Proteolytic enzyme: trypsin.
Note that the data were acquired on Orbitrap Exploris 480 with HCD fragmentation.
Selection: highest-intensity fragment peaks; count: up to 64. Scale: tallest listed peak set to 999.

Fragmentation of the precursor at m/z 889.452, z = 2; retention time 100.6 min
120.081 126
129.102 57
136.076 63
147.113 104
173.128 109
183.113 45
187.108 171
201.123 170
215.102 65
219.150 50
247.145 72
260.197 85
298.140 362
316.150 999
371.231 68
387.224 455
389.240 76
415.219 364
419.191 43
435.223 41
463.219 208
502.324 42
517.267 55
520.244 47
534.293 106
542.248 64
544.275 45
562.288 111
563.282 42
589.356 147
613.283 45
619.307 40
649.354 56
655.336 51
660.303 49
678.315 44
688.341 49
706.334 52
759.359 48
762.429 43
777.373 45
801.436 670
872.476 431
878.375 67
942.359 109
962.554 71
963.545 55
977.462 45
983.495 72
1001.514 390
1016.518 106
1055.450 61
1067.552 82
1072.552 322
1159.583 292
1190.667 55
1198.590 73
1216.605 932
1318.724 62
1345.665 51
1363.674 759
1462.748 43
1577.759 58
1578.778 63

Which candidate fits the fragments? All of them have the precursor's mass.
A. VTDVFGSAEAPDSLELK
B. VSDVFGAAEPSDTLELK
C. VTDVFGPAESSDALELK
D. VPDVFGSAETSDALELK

A; VTDVFGSAEAPDSLELK. The matched b and y ions number 22 for A, 5 for B, 14 for C and 4 for D.

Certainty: fairly high, 90%
Marked peaks: 120.081 immonium F; 129.102 y(1)-H2O; 147.113 y(1); 173.128 a(2); 183.113 b(2)-H2O; 187.108 int. DV-CO; 201.123 b(2); 215.102 int. DV; 219.150 int. VF-CO; 247.145 int. VF; 260.197 y(2); 298.140 b(3)-H2O; 316.150 b(3); 371.231 y(3)-H2O; 387.224 a(4); 389.240 y(3); 415.219 b(4); 419.191 int. DVFG; 463.219 int. TDVF; 502.324 y(4); 534.293 a(5); 542.248 int. PDSLE; 544.275 b(5)-H2O; 562.288 b(5); 589.356 y(5); 619.307 b(6); 706.334 b(7); 777.373 b(8); 801.436 y(7); 872.476 y(8); 977.462 b(10); 983.495 y(9)-H2O; 1001.514 y(9); 1072.552 y(10); 1159.583 y(11); 1198.590 y(12)-H2O; 1216.605 y(12); 1345.665 y(13)-H2O; 1363.674 y(13); 1462.748 y(14); 1577.759 y(15)